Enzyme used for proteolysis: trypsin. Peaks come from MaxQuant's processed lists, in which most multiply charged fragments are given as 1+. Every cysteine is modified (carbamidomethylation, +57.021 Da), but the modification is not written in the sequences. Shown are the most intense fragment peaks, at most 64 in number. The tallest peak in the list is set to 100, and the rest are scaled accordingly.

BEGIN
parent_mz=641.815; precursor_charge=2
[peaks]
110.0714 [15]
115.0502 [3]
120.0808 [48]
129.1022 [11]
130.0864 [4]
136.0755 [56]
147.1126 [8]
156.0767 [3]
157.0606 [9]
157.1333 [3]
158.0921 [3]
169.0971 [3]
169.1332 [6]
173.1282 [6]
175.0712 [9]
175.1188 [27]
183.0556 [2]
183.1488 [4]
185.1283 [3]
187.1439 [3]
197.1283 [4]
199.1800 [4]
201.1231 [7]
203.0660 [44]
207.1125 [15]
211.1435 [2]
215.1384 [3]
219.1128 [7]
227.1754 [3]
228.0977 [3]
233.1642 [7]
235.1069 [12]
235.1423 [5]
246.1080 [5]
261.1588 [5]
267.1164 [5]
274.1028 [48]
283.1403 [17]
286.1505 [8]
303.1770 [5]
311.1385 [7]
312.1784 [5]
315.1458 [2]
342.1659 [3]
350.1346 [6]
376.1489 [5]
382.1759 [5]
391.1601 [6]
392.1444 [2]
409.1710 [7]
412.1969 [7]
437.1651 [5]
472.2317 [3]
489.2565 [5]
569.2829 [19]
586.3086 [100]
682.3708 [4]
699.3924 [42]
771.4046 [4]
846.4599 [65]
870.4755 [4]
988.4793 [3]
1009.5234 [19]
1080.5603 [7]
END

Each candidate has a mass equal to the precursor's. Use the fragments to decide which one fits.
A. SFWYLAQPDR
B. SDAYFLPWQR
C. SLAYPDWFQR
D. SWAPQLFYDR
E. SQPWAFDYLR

Candidate B. b and y ions with a match: 3 for A, 11 for B, 3 for C, 2 for D and 1 for E.

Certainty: 99%
Fragment annotation:
  120.0808 imm. F
  136.0755 imm. Y
  158.0921 y1-NH3
  175.0712 a2
  175.1188 y1
  183.1488 internal-LP-CO
  203.0660 b2
  207.1125 internal-AY-CO
  211.1435 internal-LP
  233.1642 internal-FL-CO
  235.1069 internal-AY
  246.1080 a3
  261.1588 internal-FL
  274.1028 b3
  286.1505 y2-NH3
  303.1770 y2
  311.1385 internal-YF
  315.1458 internal-WQ
  350.1346 internal-DAY
  382.1759 internal-AYF
  409.1710 a4
  412.1969 internal-PWQ
  437.1651 b4
  472.2317 y3-NH3
  489.2565 y3
  569.2829 y4-NH3
  586.3086 y4
  682.3708 y5-NH3
  699.3924 y5
  846.4599 y6
  1009.5234 y7
  1080.5603 y8